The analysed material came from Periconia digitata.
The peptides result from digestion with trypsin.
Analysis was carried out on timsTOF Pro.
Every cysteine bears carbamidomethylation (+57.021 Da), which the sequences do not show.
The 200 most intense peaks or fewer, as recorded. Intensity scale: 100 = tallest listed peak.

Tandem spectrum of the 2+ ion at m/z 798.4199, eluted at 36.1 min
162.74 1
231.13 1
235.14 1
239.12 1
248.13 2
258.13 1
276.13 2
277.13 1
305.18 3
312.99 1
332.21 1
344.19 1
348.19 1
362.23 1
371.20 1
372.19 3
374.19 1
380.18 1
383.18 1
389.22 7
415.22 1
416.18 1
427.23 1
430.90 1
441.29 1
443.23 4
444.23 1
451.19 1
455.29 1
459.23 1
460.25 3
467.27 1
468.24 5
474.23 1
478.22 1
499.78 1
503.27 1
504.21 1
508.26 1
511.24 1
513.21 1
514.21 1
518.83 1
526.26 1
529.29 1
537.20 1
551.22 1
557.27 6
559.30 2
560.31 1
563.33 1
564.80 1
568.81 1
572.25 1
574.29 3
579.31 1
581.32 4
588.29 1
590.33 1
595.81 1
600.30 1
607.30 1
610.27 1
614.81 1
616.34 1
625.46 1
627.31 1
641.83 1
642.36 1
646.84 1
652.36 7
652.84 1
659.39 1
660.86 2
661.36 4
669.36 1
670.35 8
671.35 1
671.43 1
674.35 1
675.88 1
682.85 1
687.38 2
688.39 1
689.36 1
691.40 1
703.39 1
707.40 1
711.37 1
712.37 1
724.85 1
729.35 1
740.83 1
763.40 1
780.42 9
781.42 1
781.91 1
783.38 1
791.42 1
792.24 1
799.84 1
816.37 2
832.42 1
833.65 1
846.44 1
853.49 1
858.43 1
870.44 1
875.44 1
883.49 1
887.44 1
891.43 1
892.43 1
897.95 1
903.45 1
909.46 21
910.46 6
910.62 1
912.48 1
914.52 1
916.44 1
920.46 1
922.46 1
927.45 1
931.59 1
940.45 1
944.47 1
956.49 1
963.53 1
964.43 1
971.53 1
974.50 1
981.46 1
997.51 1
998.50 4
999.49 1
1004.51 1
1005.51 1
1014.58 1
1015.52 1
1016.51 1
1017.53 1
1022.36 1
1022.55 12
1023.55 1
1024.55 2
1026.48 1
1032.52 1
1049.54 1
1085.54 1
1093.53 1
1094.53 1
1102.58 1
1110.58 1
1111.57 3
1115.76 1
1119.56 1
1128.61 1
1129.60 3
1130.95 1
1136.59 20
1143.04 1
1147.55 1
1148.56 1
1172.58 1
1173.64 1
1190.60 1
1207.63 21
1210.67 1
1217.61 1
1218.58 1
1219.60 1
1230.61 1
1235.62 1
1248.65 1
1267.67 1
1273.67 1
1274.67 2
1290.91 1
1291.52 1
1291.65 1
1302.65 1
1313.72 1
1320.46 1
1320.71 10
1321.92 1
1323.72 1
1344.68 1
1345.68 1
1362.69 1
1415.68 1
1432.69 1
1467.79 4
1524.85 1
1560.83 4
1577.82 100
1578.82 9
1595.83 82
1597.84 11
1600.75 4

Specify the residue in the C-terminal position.
Lysine [K].

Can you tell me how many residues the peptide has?
14 residues in total.

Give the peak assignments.
- a2, 248.13
- b2-H2O, 258.13
- y3, 305.18
- ALY internal, 348.19
- b3-H2O, 371.20
- b3-NH3, 372.19
- b3, 389.22
- b4-NH3, 443.23
- b4-NH3 isotope, 444.23
- b4, 460.25
- y4, 468.24
- y9-NH3(2+), 503.27
- b5-NH3, 557.27
- b5, 574.29
- y5, 581.32
- y11-NH3(2+), 595.81
- y6, 652.36
- a6, 659.39
- y12(2+), 660.86
- b6-H2O, 669.36
- b6-NH3, 670.35
- b6-NH3 isotope, 671.35
- b6, 687.38
- y7-NH3, 763.40
- y7, 780.42
- y7 isotope, 781.42
- y8, 909.46
- y8 isotope, 910.46
- b8-NH3, 927.45
- b8, 944.47
- b9-H2O, 997.51
- b9-NH3, 998.50
- b9, 1015.52
- y9, 1022.55
- y9 isotope, 1023.55
- b10-H2O, 1110.58
- b10-NH3, 1111.57
- y10-NH3, 1119.56
- b10, 1128.61
- y10, 1136.59
- y11-NH3, 1190.60
- y11, 1207.63
- b11-H2O, 1273.67
- b11, 1291.65
- y12, 1320.71
- b12-H2O, 1344.68
- b12-NH3, 1345.68
- b12, 1362.69
- b13-NH3, 1432.69
- y13, 1467.79
- precursor, 1595.83

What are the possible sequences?
QFIANLEQALYASK
Confidence in the match: confident